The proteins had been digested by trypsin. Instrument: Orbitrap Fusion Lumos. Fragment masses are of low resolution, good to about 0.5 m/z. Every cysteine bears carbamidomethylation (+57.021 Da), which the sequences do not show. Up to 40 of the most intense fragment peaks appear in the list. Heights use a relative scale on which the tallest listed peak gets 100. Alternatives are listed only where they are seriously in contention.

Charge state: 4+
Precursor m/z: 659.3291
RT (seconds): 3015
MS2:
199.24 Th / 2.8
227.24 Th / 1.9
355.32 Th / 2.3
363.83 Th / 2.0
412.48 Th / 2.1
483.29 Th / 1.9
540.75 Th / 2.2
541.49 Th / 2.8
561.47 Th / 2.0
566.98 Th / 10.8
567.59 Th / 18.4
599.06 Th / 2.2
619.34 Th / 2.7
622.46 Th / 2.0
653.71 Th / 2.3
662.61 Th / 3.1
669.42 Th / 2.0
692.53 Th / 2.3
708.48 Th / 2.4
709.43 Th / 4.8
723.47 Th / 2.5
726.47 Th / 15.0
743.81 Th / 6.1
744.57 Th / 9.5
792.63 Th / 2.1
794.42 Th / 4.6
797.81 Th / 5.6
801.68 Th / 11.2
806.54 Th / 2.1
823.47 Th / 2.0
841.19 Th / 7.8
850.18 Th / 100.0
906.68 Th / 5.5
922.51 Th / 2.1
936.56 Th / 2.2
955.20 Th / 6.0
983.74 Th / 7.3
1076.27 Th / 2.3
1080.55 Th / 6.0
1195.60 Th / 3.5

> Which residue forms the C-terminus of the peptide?
Arginine (R)

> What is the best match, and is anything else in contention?
ILQEGQGPLPDYQDGTKATFHYR
Chance of being right: 99%

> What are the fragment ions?
y4	622.46
y5	723.47
y6	794.42
y7	922.51
y11++	662.61
y13++	801.68
y14++	850.18
y14+++	566.98
y15++	906.68
y16++	955.20
y17++	983.74
y19++	1076.27
b2	227.24
b3	355.32
b5	541.49
b6	669.42
b7	726.47
b8	823.47
b9	936.56
y13-H2O++	792.63
b7-H2O	708.48
b7-NH3	709.43
a2	199.24

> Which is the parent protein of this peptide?
peptidylprolyl isomerase (AIP, A0A6J0TGX7), residues 17 to 39.

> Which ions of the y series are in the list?
y4, y5, y6, y7, y11, y13, y14, y15, y16, y17 and y19.

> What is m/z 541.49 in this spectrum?
Peak at m/z 541.49, assigned b5: the first 5 residues (ILQEG), charge 1+.

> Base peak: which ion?
m/z 850.18: y14++, the last 14 residues (PDYQDGTKATFHYR), charge 2+.